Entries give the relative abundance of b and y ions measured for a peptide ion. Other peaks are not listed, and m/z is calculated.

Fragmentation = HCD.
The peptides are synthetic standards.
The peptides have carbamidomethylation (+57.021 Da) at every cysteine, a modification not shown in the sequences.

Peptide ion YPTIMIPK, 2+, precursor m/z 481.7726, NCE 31
(147.113 11) (y1)
(244.166 90) (y2)
(261.123 14) (b2)
(357.250 9) (y3)
(362.171 5) (b3)
(400.241 100) (y7++)
(475.255 2) (b4)
(488.290 14) (y4)
(601.374 20) (y5)
(606.296 4) (b5)
(702.422 38) (y6)
(719.380 2) (b6)
(799.475 18) (y7)

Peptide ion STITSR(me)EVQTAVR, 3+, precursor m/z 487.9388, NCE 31
(175.119 6) (y1)
(189.087 11) (b2)
(345.224 2) (y3)
(446.272 8) (y4)
(486.783 2) (y8++)
(530.299 20) (y9++)
(574.331 9) (y5)
(580.823 100) (y10++)
(637.365 96) (y11++)
(673.399 3) (y6)
(687.889 5) (y12++)
(789.410 2) (b7)
(802.442 3) (y7)
(888.479 1) (b8)

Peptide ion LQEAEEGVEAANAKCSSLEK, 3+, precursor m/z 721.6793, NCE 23
(242.150 36) (b2)
(371.193 9) (b3)
(442.230 3) (b4)
(571.272 3) (b5)
(654.317 4) (y12++)
(700.315 2) (b6)
(703.851 1) (y13++)
(732.362 13) (y14++)
(796.883 14) (y15++)
(861.404 14) (y16++)
(896.923 30) (y17++)
(961.444 100) (y18++)
(1025.473 2) (y19++)

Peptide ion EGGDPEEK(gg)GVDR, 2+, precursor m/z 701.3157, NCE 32
(175.119 15) (y1)
(187.071 2) (b2)
(290.146 8) (y2)
(359.120 4) (b4)
(389.214 4) (y3)
(446.236 26) (y4)
(522.259 100) (y8++)
(579.773 4) (y9++)
(636.794 4) (y11++)
(688.374 16) (y5)
(817.416 19) (y6)
(946.459 13) (y7)
(1043.512 60) (y8)

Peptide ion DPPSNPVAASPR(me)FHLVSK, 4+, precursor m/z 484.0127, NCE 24
(213.087 5) (b2)
(234.145 3) (y2)
(409.572 3) (y11+++)
(474.945 9) (y13+++)
(499.301 2) (y8++)
(511.215 17) (b5)
(542.817 3) (y9++)
(574.321 34) (y16+++)
(578.335 12) (y10++)
(608.267 10) (b6)
(613.854 100) (y11++)
(663.388 4) (y12++)
(707.336 1) (b7)
(711.914 9) (y13++)
(768.936 4) (y14++)
(812.452 3) (y15++)

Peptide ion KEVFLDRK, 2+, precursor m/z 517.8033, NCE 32
(258.145 11) (b2)
(303.214 28) (y2)
(357.213 18) (b3)
(418.241 10) (y3)
(444.751 4) (b7++)
(453.756 19) (y7++)
(504.282 4) (b4)
(531.325 24) (y4)
(678.393 64) (y5)
(732.393 6) (b6)
(777.462 100) (y6)
(888.494 11) (b7)
(906.504 96) (y7)

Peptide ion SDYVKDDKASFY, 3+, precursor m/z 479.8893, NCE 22
(182.081 36) (y1)
(203.066 24) (b2)
(329.150 3) (y2)
(366.130 9) (b3)
(465.198 3) (b4)
(487.235 9) (y8++)
(536.769 16) (y9++)
(555.259 3) (b10++)
(618.301 100) (y10++)
(628.793 16) (b11++)
(675.814 27) (y11++)
(730.341 1) (y6)
(823.347 1) (b7)
(845.368 3) (y7)
(973.463 3) (y8)

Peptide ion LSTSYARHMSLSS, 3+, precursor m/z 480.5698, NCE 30
(106.050 67) (y1)
(193.082 64) (y2)
(201.123 59) (b2)
(306.166 9) (y3)
(393.198 8) (y4)
(524.256 29) (b9++)
(526.253 6) (y9++)
(567.772 100) (b10++)
(569.769 14) (y10++)
(620.293 50) (y11++)
(624.314 10) (b11++)
(661.297 4) (y6)
(663.809 82) (y12++)
(667.830 5) (b12++)
(817.398 4) (y7)
(888.436 9) (y8)
(916.464 10) (b8)
(1047.504 5) (b9)
(1051.499 8) (y9)
(1134.536 5) (b10)
(1138.531 8) (y10)

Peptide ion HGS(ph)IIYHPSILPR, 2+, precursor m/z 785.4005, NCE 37
(175.119 9) (y1)
(195.088 78) (b2)
(272.172 15) (y2)
(362.086 6) (b3)
(385.256 7) (y3)
(410.245 3) (y7++)
(475.170 1) (b4)
(491.777 3) (y8++)
(498.340 2) (y4)
(548.319 4) (y9++)
(585.372 6) (y5)
(588.254 6) (b5)
(682.425 100) (y6)
(819.484 38) (y7)
(888.376 2) (b7)
(982.547 45) (y8)
(1095.631 26) (y9)
(1208.715 17) (y10)

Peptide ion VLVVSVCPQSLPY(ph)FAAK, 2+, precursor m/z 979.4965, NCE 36
(147.113 4) (y1)
(213.160 71) (b2)
(218.150 4) (y2)
(289.187 4) (y3)
(312.228 33) (b3)
(411.297 4) (b4)
(436.255 10) (y4)
(498.329 5) (b5)
(601.286 4) (y10++)
(679.285 3) (y5)
(776.338 100) (y6)
(889.422 11) (y7)
(976.454 13) (y8)
(1201.565 25) (y10)
(1361.596 3) (y11)
(1460.664 2) (y12)
(1547.696 3) (y13)

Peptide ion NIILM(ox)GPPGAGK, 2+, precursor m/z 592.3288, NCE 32
(147.113 3) (y1)
(204.134 10) (y2)
(228.134 100) (b2)
(275.171 3) (y3)
(332.193 5) (y4)
(341.218 44) (b3)
(365.681 6) (y8++)
(422.223 13) (y9++)
(429.246 12) (y5)
(454.302 6) (b4)
(478.765 4) (y10++)
(526.298 43) (y6)
(583.320 79) (y7)
(601.338 2) (b5)
(658.359 2) (b6)
(730.355 52) (y8)
(843.439 64) (y9)
(956.523 57) (y10)